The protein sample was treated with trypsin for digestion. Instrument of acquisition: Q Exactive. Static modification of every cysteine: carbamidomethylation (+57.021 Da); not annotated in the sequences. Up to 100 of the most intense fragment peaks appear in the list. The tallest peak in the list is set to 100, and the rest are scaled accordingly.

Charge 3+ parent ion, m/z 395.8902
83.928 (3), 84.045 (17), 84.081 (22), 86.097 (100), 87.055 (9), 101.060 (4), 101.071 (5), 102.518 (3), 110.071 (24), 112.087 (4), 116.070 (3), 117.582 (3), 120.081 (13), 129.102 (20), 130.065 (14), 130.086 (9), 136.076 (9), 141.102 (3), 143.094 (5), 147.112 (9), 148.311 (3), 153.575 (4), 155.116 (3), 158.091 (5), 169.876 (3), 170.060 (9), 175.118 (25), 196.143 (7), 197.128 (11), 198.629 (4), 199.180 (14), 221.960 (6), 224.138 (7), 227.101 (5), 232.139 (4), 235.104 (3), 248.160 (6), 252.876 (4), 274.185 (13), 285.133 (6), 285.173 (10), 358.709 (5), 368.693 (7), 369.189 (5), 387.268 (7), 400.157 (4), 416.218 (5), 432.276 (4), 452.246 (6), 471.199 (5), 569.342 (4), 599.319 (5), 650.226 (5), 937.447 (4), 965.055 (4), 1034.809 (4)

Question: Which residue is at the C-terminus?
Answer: Residue: lysine (K).

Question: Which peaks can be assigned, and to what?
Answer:
  84.045 Imm-Q-17
  84.081 Imm-K-17
  86.097 Imm-L/I
  101.071 a1
  110.071 Imm-H
  116.070 y2-17(2+)
  120.081 Imm-F
  129.102 y1-18
  130.086 y1-17
  147.112 y1
  224.138 b2-18
  248.160 y2
  285.133 int(FH)
  285.173 y5(2+)
  358.709 y6(2+)
  368.693 b6-18(2+)
  369.189 b6-17(2+)
  416.218 y7(2+)
  432.276 y4
  452.246 b4-18
  471.199 int(DFHA)
  569.342 y5
  599.319 b5-18

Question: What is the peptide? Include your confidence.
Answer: QLIDFHALTK - 0.99

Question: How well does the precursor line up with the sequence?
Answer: Compared with the calculated m/z (395.8924), the error amounts to -5.5 ppm.

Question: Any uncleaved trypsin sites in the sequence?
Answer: The peptide contains none.